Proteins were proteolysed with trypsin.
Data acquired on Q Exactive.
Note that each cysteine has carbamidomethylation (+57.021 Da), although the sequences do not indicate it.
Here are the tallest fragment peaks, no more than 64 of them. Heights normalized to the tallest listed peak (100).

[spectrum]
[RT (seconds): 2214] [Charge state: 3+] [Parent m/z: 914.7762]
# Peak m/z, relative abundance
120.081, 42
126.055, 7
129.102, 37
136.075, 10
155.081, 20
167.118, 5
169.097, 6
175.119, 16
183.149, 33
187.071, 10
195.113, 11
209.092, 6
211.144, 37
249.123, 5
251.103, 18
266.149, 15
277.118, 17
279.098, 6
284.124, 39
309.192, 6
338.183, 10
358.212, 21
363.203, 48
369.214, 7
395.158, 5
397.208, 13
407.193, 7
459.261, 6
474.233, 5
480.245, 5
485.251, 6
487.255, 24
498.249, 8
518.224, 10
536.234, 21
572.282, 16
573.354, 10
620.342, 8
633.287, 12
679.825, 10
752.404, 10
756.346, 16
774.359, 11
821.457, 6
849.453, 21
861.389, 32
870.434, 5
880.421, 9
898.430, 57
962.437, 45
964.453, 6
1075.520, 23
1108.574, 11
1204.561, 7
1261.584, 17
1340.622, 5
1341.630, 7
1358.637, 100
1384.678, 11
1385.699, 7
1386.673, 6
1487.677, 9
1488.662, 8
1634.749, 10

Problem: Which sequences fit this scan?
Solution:
1) DYKEPPPAPLFEPGELTSW[Oxidation]SFYR (confidence 0.90)

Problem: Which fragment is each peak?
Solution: F immonium = 120.081, Y immonium = 136.075, internal PG = 155.081, internal PP-CO = 167.118, internal PA = 169.097, y1 = 175.119, internal PL-CO = 183.149, internal GE = 187.071, internal PP = 195.113, internal PL = 211.144, internal FE-CO = 249.123, a2 = 251.103, internal PPA = 266.149, internal FE = 277.118, b2 = 279.098, internal EPG = 284.124, y2 = 338.183, internal PLF = 358.212, internal PPPA = 363.203, internal PGEL = 397.208, b3 = 407.193, y3 = 485.251, internal PLFE = 487.255, b9 2+ = 498.249, b4-H2O = 518.224, b4 = 536.234, y4 = 572.282, b5 = 633.287, y11 2+ = 679.825, y5-H2O = 756.346, y5 = 774.359, y6 = 861.389, a8 = 870.434, b8-H2O = 880.421, b8 = 898.430, y7 = 962.437, y8 = 1075.520, b10 = 1108.574, y9 = 1204.561, y10 = 1261.584, y11-H2O = 1340.622, y11-H2O isotope = 1341.630, y11 = 1358.637, b12 = 1384.678, y12 = 1487.677, y13 = 1634.749

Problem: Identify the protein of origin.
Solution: Plasma membrane major intrinsic protein (PIP1, Q1PCE6), residues 29 to 51.